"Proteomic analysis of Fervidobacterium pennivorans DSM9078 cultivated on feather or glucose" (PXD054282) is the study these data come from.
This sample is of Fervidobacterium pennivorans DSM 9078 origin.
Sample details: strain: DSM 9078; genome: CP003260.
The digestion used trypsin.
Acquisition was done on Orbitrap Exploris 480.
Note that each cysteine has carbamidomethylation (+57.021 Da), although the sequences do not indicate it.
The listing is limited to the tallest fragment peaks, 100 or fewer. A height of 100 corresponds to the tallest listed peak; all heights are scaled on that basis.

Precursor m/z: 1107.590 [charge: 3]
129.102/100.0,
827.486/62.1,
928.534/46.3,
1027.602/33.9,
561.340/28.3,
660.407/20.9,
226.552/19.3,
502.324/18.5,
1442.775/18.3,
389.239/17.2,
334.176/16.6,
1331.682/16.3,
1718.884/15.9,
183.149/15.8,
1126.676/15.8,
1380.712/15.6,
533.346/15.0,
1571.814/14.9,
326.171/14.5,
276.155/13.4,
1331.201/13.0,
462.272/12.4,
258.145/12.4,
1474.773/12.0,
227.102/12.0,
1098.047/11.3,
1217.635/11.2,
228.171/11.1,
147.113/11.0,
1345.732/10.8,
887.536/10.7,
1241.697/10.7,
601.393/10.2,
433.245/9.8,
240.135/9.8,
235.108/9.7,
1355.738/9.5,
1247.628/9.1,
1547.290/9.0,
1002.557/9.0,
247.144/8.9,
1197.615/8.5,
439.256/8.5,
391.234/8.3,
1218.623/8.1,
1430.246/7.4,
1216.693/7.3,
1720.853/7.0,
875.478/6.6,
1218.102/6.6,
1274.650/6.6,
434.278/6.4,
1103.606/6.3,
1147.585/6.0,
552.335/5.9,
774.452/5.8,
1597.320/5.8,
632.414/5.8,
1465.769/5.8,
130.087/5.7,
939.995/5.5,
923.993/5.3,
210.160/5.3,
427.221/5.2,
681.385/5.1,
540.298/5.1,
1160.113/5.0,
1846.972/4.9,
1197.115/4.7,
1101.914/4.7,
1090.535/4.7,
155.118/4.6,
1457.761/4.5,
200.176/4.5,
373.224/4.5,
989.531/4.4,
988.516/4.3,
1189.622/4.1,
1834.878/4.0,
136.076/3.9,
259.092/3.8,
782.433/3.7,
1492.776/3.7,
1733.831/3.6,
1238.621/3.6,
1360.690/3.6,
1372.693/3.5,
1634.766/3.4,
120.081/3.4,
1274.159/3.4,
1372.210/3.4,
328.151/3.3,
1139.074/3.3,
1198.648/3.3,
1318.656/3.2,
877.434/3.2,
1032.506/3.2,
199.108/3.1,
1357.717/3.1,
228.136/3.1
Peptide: KVYAVVNLDTLEEKFESNDVVTPEVLLEK 0.99
Modifications: none
Formula: C150H242N34O50
Theoretical neutral mass: 3319.7439 Da
Share of listed intensity explained: 82%
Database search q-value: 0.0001
Organism: Fervidobacterium pennivorans
Fragment annotation: [(120.081, "Imm-F"), (129.102, "y(1)-H2O"), (130.087, "y(1)-NH3"), (136.076, "Imm-Y"), (147.113, "y(1)"), (199.108, "internal TP"), (200.176, "a(2)"), (210.160, "b(2)-H2O"), (227.102, "internal PE"), (228.136, "internal NL"), (228.171, "b(2)"), (235.108, "internal YA"), (258.145, "y(2)-H2O"), (259.092, "internal EE"), (276.155, "y(2)"), (326.171, "internal PEV"), (328.151, "internal TPE"), (334.176, "internal VYA"), (373.224, "b(3)-H2O"), (389.239, "y(3)"), (391.234, "b(3)"), (427.221, "internal VTPE"), (433.245, "internal VYAV"), (434.278, "a(4)"), (439.256, "internal PEVL"), (462.272, "b(4)"), (502.324, "y(4)"), (533.346, "a(5)"), (552.335, "internal PEVLL"), (561.340, "b(5)"), (601.393, "y(5)"), (632.414, "a(6)"), (660.407, "b(6)"), (681.385, "internal PEVLLE"), (774.452, "b(7)"), (827.486, "y(7)"), (875.478, "b(15)++"), (887.536, "b(8)"), (923.993, "y(16)++"), (928.534, "y(8)"), (939.995, "b(16)++"), (988.516, "y(17)++"), (1002.557, "b(9)"), (1027.602, "y(9)"), (1098.047, "b(19)++"), (1101.914, "precursor-NH3+++"), (1103.606, "b(10)"), (1126.676, "y(10)"), (1139.074, "b(20)-NH3++"), (1147.585, "b(20)++"), (1160.113, "y(20)++"), (1197.115, "b(21)++"), (1197.615, "b(21)++ 13C"), (1216.693, "b(11)"), (1238.621, "b(22)-H2O++"), (1241.697, "y(11)"), (1247.628, "b(22)++"), (1274.159, "y(22)++"), (1345.732, "b(12)"), (1355.738, "y(12)"), (1360.690, "b(24)++"), (1372.210, "y(24)-NH3++"), (1380.712, "y(24)++"), (1430.246, "y(25)++"), (1442.775, "y(13)"), (1457.761, "b(13)-NH3"), (1465.769, "y(26)++"), (1474.773, "b(13)"), (1547.290, "y(27)++"), (1571.814, "y(14)"), (1718.884, "y(15)"), (1846.972, "y(16)")]